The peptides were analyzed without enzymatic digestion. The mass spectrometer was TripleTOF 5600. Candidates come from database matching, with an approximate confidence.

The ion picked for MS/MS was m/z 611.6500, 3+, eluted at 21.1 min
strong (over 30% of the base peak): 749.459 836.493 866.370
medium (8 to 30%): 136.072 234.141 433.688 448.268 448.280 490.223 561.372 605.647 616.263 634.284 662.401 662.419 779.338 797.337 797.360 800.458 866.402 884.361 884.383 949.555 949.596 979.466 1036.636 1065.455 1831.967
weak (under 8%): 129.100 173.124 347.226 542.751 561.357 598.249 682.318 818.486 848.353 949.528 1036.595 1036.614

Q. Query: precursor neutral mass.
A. 1831.928 Da = 3 × (m/z − 1.00728).

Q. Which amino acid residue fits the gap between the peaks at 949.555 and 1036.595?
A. The gap amounts to 87.040; the matching residue is serine (S) at residue mass 87.032.

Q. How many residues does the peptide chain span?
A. Length: 17 residues.

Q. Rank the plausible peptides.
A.
* DSKDSTYSLSSTLTLSK	almost certain

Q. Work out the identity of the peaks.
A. {"y8": 836.493, "y7": 749.459, "b8-H2O": 866.370, "y4": 448.280, "b6": 634.284, "b7": 797.337, "b8": 884.361, "y6": 662.401, "b6-H2O": 616.263, "y2": 234.141, "b9-H2O": 979.466, "b9-H2O++": 490.223, "y9": 949.555, "precursor-H2O+++": 605.647, "b7-H2O": 779.338, "b8-H2O++": 433.688, "b10++": 542.751, "y8-H2O": 818.486, "y3": 347.226, "y5": 561.357, "y1-H2O": 129.100, "y10": 1036.595}

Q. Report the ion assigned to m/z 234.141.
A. The m/z 234.141 peak is y2, meaning the last 2 residues (SK), charge 1+.